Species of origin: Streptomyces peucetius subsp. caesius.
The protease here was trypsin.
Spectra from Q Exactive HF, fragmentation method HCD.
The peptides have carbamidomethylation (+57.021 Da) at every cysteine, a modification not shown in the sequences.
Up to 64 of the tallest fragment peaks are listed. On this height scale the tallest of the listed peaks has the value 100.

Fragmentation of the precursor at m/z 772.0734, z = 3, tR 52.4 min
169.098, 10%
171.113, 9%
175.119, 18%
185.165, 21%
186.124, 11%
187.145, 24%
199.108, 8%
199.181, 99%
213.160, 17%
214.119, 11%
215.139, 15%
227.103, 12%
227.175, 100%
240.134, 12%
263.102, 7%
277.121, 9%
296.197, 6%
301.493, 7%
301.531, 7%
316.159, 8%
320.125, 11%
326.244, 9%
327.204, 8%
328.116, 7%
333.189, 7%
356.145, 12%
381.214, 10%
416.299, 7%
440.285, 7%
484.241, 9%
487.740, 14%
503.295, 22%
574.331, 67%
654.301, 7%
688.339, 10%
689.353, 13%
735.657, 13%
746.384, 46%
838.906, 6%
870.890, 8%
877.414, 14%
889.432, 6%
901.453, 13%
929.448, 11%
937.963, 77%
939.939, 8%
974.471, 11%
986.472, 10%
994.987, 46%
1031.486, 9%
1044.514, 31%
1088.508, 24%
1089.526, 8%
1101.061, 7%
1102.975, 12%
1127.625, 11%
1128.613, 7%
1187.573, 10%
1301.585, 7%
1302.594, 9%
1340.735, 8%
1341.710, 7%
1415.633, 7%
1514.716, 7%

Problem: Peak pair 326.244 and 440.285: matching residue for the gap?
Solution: Spacing 114.041 -> asparagine (N), residue mass 114.043.

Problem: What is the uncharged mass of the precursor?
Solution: Computed: 2313.198 Da. Method: (m/z − 1.00728) × 3.

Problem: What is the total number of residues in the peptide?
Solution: Residue count: 23.

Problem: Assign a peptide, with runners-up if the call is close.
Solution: LLVNPTGRFEVGGPMGDAGLTGR (confidence 99%)

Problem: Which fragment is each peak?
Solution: {"171.113": "GL internal", "175.119": "y1", "185.165": "LV-CO internal", "186.124": "VN-CO internal", "187.145": "LT-CO internal", "199.108": "PT internal", "199.181": "a2", "213.160": "LV internal", "214.119": "VN internal", "215.139": "LT internal", "227.175": "b2", "277.121": "FE internal", "316.159": "y3-NH3", "326.244": "b3", "327.204": "LVN internal", "333.189": "y3", "440.285": "b4", "487.740": "y10++", "503.295": "y5", "574.331": "y6", "688.339": "PTGRFE internal", "689.353": "y7", "746.384": "y8", "838.906": "y17++", "877.414": "y9", "889.432": "y18++", "929.448": "y19-NH3++", "937.963": "y19++", "974.471": "y10", "986.472": "y20-NH3++", "994.987": "y20++", "1031.486": "y11", "1044.514": "y21++", "1088.508": "y12", "1101.061": "y22++", "1127.625": "b10", "1187.573": "y13", "1340.735": "b13"}

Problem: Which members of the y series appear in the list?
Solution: y1, y3, y5, y6, y7, y8, y9, y10, y11, y12, y13, y17, y18, y19, y20, y21 and y22.

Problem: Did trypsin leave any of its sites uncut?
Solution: Missed cleavages: 1; C-terminal to R8.

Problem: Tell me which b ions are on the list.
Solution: b2, b3, b4, b10 and b13.